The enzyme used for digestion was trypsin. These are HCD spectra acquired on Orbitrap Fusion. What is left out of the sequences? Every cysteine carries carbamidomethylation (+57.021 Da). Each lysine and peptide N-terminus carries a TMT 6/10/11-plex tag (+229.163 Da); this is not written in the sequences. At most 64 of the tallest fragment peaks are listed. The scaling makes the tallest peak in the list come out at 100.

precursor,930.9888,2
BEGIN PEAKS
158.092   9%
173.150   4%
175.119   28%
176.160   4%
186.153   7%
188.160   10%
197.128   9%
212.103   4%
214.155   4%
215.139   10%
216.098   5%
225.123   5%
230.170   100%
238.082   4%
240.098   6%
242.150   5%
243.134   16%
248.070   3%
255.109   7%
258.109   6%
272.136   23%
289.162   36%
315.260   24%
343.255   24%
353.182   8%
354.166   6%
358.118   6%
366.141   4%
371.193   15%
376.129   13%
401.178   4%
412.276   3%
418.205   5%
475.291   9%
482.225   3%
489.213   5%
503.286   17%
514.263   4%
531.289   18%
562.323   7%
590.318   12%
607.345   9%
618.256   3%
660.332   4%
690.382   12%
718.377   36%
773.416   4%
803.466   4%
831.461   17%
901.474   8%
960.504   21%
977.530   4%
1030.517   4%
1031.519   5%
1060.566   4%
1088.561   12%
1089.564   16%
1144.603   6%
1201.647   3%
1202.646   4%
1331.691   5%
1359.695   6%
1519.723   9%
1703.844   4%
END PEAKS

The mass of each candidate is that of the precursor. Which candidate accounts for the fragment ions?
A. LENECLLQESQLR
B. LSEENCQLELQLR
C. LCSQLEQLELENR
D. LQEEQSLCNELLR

Answer: C, LCSQLEQLELENR.

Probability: 99%
Annotated peaks: 175.119 y1+; 289.162 y2+; 418.205 y3+; 531.289 y4+; 660.332 y5+; 773.416 y6+; 901.474 y7+; 1030.517 y8+; 343.255 b1+; 503.286 b2+; 590.318 b3+; 718.377 b4+; 831.461 b5+; 960.504 b6+; 1088.561 b7+; 1201.647 b8+; 158.092 y1-NH3+; 272.136 y2-NH3+; 401.178 y3-NH3+; 514.263 y4-NH3+; 315.260 a1+; 475.291 a2+; 562.323 a3+; 690.382 a4+; 803.466 a5+; 1060.566 a7+; 214.155 int QL-CO; 215.139 int LE-CO; 216.098 int SQ; 225.123 int LE-H2O; 240.098 int EQ-H2O; 242.150 int QL; 243.134 int LE; 248.070 int CS; 258.109 int EQ; 353.182 int QLE-H2O; 358.118 int CSQ-H2O; 371.193 int QLE; 376.129 int CSQ; 489.213 int CSQL; 230.170 tag ion; 1089.564 b7+ M+1; 1202.646 b8+ M+1